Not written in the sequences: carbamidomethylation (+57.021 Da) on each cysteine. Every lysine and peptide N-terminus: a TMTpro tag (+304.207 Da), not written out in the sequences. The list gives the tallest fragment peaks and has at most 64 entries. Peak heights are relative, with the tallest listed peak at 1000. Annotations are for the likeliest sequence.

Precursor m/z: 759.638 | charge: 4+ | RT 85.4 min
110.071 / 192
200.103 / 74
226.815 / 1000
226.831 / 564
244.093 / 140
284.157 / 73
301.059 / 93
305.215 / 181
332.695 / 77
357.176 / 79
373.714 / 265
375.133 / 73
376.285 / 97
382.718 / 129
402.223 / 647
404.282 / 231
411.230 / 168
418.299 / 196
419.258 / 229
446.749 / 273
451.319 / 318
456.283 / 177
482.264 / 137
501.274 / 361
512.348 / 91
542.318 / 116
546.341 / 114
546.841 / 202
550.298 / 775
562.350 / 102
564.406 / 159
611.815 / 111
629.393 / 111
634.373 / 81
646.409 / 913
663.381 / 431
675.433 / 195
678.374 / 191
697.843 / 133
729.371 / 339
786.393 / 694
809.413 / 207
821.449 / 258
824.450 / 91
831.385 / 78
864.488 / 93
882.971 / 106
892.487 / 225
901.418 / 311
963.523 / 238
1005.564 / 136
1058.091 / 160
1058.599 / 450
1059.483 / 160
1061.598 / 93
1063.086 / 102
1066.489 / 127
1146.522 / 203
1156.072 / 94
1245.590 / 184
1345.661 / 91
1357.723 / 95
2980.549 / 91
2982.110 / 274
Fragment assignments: 501.27 = y(4); 729.37 = y(6) +PM; 786.39 = y(7) +G; 901.42 = y(8) +D; 1059.48 = y(10) +SA; 1146.52 = y(11) +S; 1245.59 = y(12) +V; 419.26 = b(1) +N; 550.30 = b(2) +M; 663.38 = b(3) +I; 821.45 = b(5) +TG; 892.49 = b(6) +A; 963.52 = b(7) +A; 864.49 = a(6); 200.10 = internal GAA; 244.09 = internal DGA; 357.18 = internal DGAI; 375.13 = internal QMD; 305.22 = whole tag
Best candidate: NMITGAAQMDGAILVVSSADGPMPQTR
Posterior probability: 99%
Lower-ranked matches: -
Molecular formula: C121[13C]7H216N34[15N]2O42S3; Theoretical neutral mass: 3034.5211 Da; Matched intensity: 35%; Bonds covered: 13 of 26; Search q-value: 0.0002; Protein: Elongation factor Tu (tuf, Q6MJ00); Neutral mass: 3034.523 Da; Order not shown by the fragments: T4-G5, Q8-V15, S18-A19, P22-M23, P24-R27

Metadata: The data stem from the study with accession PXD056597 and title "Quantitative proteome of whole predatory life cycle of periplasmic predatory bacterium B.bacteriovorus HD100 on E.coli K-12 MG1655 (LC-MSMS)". The sample originates from Bdellovibrio bacteriovorus HD100. Sample details: strain: HD100 and K-12 MG1655; material: cell pellet; genotype: wild type; medium: Ca/HEPES buffer. The peptides result from digestion with trypsin. What were the spectra measured on? Orbitrap Fusion Lumos.